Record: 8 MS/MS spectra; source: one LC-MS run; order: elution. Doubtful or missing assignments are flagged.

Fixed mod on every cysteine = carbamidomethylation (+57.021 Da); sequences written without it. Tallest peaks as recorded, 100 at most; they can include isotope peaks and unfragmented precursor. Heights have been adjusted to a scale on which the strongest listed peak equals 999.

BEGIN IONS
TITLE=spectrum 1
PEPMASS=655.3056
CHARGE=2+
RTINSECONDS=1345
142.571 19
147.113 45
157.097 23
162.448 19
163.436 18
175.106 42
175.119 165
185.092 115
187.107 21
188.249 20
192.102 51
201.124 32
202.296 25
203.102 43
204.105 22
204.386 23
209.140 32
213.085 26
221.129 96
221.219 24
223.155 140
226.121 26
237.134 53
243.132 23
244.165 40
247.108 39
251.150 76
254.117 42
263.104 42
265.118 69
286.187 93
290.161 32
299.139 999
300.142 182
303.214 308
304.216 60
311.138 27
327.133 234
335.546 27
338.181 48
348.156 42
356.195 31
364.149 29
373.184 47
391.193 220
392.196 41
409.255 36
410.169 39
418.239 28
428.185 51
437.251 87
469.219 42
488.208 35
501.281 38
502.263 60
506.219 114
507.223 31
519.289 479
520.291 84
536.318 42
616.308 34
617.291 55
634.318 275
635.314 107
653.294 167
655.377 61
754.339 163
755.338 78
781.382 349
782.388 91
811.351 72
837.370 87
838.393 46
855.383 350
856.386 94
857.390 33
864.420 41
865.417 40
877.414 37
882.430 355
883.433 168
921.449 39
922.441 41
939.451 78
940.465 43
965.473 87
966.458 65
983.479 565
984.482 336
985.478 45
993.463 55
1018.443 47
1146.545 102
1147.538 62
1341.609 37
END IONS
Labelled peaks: 299.139 = a2; 983.479 = y8; 519.289 = y4; 882.430 = y7; 781.382 = y6; 984.482 = y8 isotope; 303.214 = y2; 634.318 = y5; 327.133 = b2; 391.193 = y6++; 300.142 = a2 isotope; 883.433 = y7 isotope; 185.092 = int. TT-H2O; 1146.545 = y9; 286.187 = y2-NH3; 782.388 = y6 isotope; 965.473 = y8-H2O; 520.291 = y4 isotope; 265.118 = int. YT; 966.458 = y8-NH3; 1147.538 = y9 isotope; 304.216 = y2 isotope; 502.263 = y4-NH3; 617.291 = y5-NH3; 428.185 = b3; 373.184 = int. TDR; 147.113 = y1; 985.478 = y8 2nd isotope; 203.102 = int. TT; 175.106 = int. TT-CO; 263.104 = int. FD; 864.420 = y7-H2O; 865.417 = y7-H2O isotope; 410.169 = b3-H2O; 247.108 = int. YT-H2O; 501.281 = y4-H2O; 488.208 = int. DTDR; 616.308 = y5-H2O; 364.149 = int. TFD; 418.239 = y3
Peptide matches:
* YYTTFDTDRK	99%
Modified residues: none | Mass error: -1.5 ppm | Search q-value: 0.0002 | Precursor neutral mass: 1308.597 Da

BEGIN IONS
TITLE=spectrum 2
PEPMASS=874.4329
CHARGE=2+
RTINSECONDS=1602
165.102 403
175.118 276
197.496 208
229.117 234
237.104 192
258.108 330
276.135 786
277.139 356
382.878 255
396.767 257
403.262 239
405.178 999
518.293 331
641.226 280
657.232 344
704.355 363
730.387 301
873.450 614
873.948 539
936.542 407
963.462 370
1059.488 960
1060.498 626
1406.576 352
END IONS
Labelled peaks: 405.178 = b3; 1059.488 = y9; 276.135 = b2; 1060.498 = y9 isotope; 704.355 = y6; 277.139 = b2 isotope; 657.232 = int. PEEADD; 518.293 = y4; 258.108 = int. QE; 403.262 = y3; 229.117 = int. EV
Peptide matches:
* FQEVLAPEEADDQKK via the M+1 peak	90%
Modified residues: none | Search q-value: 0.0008 | Precursor neutral mass: 1746.851 Da (M+1 peak)

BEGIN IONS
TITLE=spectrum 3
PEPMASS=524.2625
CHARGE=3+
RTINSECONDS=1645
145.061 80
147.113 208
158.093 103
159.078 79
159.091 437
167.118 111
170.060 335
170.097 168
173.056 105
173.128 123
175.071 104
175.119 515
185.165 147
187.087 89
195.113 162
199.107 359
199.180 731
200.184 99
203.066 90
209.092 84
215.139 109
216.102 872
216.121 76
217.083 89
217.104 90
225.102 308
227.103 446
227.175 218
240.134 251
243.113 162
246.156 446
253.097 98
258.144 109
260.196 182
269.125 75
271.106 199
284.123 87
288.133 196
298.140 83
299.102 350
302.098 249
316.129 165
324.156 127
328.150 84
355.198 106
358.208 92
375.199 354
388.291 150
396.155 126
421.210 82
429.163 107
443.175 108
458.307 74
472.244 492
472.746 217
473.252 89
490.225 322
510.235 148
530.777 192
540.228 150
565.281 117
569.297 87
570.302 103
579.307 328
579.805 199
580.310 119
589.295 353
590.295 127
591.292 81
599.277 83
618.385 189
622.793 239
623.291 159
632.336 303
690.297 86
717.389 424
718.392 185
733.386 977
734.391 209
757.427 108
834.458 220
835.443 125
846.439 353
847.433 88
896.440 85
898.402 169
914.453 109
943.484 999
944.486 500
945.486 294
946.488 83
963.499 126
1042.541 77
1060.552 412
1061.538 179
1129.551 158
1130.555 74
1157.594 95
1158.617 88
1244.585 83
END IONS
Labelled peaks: 159.091 = immonium W; 1060.552 = y9; 579.307 = y10++; 834.458 = y7; 147.113 = y1; 579.805 = y10++ isotope; 288.133 = a2; 530.777 = y9++; 618.385 = y5; 260.196 = y2; 316.129 = b2; 388.291 = y3; 510.235 = b4; 963.499 = y8; 580.310 = y10++ 2nd isotope; 570.302 = y10-H2O++; 1157.594 = y10; 1042.541 = y9-H2O
Peptide matches:
* WEPPPETDTEKLK via the M+1 peak	90%
Modified residues: none | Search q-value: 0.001 | Precursor neutral mass: 1569.766 Da (M+1 peak)

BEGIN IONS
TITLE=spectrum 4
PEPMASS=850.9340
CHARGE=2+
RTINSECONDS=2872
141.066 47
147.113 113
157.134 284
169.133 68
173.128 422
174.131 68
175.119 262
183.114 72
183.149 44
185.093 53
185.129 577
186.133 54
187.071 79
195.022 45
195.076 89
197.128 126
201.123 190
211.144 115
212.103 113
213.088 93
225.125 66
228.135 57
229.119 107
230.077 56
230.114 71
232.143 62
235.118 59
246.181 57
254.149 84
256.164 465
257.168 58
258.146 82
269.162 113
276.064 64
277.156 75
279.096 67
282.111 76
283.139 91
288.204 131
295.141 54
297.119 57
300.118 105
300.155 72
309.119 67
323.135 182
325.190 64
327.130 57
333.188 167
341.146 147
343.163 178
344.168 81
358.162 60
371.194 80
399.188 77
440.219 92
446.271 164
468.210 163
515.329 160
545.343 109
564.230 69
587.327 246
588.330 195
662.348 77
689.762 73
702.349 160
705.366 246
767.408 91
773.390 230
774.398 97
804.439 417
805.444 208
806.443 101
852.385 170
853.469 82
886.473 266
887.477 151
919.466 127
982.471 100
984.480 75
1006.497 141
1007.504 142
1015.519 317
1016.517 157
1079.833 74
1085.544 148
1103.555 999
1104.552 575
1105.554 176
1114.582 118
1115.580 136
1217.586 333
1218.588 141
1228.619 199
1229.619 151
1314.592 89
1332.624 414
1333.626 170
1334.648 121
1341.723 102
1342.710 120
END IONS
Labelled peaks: 1015.519 = y9; 886.473 = y8; 175.119 = y1; 587.327 = y5; 773.390 = y7; 1228.619 = y11; 588.330 = y5 isotope; 702.349 = y6; 1016.517 = y9 isotope; 1229.619 = y11 isotope; 887.477 = y8 isotope; 341.146 = b3-H2O; 1115.580 = y10 isotope; 1114.582 = y10; 1341.723 = y12; 774.398 = y7 isotope; 213.088 = b2-H2O; 662.348 = y12-H2O++; 232.143 = y2
Peptide matches:
* ETQLNVEIADNIQGR via the M+1 peak	99%
Modified residues: none | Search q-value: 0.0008 | Precursor neutral mass: 1699.853 Da (M+1 peak)

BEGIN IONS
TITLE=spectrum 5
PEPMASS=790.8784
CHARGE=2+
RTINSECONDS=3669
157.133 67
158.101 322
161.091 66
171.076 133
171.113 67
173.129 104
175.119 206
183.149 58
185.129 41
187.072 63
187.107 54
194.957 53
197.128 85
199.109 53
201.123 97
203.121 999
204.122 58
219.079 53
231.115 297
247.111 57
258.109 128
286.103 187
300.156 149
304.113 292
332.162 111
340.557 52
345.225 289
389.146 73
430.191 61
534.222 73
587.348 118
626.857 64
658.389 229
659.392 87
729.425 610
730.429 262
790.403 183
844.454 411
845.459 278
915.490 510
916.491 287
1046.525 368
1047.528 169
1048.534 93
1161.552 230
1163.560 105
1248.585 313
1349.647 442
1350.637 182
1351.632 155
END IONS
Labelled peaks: 203.121 = a2; 729.425 = y7; 915.490 = y9; 1349.647 = y13; 844.454 = y8; 1046.525 = y10; 1248.585 = y12; 231.115 = b2; 304.113 = int. TSD; 345.225 = y3; 916.491 = y9 isotope; 845.459 = y8 isotope; 730.429 = y7 isotope; 1161.552 = y11; 658.389 = y6; 175.119 = y1; 286.103 = int. TSD-H2O; 1047.528 = y10 isotope; 300.156 = int. LEG; 258.109 = int. ADA; 587.348 = y5; 332.162 = b3; 173.129 = int. VT-CO; 201.123 = int. VT; 1048.534 = y10 2nd isotope; 659.392 = y6 isotope; 389.146 = int. MADA; 534.222 = b5; 157.133 = int. AL-CO; 171.113 = int. GL; 187.072 = int. AD; 185.129 = int. AL
Peptide matches:
* MVTSDMADAALEGLR via the M+1 peak	99%
Modified residues: none | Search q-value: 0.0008 | Precursor neutral mass: 1579.742 Da (M+1 peak)

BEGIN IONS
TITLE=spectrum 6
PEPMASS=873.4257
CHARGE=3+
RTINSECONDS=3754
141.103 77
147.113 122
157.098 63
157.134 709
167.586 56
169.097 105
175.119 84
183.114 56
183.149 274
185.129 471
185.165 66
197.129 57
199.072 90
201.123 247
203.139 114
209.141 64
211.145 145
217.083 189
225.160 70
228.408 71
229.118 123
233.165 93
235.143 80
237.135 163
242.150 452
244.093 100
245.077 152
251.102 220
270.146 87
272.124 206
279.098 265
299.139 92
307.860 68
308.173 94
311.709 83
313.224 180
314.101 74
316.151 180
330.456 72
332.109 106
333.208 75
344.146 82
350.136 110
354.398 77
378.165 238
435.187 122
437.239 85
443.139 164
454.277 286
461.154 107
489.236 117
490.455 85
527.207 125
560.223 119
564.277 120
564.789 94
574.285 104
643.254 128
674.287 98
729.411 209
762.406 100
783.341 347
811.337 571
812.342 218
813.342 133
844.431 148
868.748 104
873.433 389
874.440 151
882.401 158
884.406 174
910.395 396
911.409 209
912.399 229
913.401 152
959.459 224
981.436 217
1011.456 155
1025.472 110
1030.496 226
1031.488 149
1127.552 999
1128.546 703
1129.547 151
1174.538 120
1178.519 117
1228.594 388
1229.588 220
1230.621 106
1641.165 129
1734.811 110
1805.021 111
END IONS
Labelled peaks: 1127.552 = y10; 157.134 = a2; 1128.546 = y10 isotope; 185.129 = b2; 242.150 = b3; 1228.594 = y11; 454.277 = y4; 201.123 = y2-NH3; 378.165 = int. VDY; 1030.496 = y9; 959.459 = y8; 1229.588 = y11 isotope; 729.411 = y6; 272.124 = int. GVD; 316.151 = int. SEV; 1129.547 = y10 2nd isotope; 844.431 = y7; 527.207 = int. PADDQ; 147.113 = y1; 435.187 = int. GVDY; 564.277 = y10++; 1178.519 = b11; 461.154 = int. DESE; 332.109 = int. DES; 308.173 = int. HVA; 270.146 = int. TPA; 344.146 = int. VDE; 314.101 = int. DES-H2O
Peptide matches:
* ALGVDYVDESEVLTPADDQFHVAK	90%
Modified residues: none | Mass error: +0.2 ppm | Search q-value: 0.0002 | Precursor neutral mass: 2617.255 Da

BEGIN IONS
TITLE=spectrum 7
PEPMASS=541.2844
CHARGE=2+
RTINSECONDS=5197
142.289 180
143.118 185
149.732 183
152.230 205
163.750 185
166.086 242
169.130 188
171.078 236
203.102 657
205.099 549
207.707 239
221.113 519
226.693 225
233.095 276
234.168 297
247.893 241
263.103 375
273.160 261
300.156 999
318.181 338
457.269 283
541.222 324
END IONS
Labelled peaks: 300.156 = int. IEG; 203.102 = y2-H2O; 205.099 = b2; 221.113 = y2; 318.181 = b3
Peptide matches:
* FGIIEGLMTT	60%
* anything else	40%
Precursor neutral mass: 1080.554 Da

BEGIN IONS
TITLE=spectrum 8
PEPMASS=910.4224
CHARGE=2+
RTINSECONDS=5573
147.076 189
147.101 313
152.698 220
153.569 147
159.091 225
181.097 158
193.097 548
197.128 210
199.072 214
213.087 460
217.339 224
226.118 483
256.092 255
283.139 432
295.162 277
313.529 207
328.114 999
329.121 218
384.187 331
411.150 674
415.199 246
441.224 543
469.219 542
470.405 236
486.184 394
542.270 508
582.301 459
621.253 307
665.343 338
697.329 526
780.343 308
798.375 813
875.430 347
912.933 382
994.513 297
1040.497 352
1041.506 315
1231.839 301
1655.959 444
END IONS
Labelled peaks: 328.114 = int. PDD; 798.375 = b7; 469.219 = int. PQGW; 697.329 = int. PQGWLD; 582.301 = int. PQGWL; 283.139 = int. PQG; 486.184 = int. PDDTG; 1040.497 = b9; 665.343 = b6-H2O; 384.187 = b4; 1041.506 = b9 isotope; 780.343 = y7; 295.162 = y2; 415.199 = int. WLD; 159.091 = immonium W; 329.121 = int. PDD isotope; 181.097 = b2-H2O
Peptide matches:
* TPQGWLDIEPDDTGYL	90%
Modified residues: none | Mass error: -0.5 ppm | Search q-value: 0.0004 | Precursor neutral mass: 1818.830 Da

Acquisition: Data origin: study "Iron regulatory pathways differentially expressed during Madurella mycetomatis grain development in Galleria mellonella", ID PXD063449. The sample was taken from Madurella mycetomatis. Experimental condition: strain: MM55; material: mycelia; treatment: iron limitation; time: 7 days; medium: iron-deplete yeast nitrogen base with glucose and glutamine, pH 6.5; extract: SDS lysate, FASP tryptic digest. Protease: trypsin. The instrument in this experiment was Q Exactive; ions were fragmented by HCD.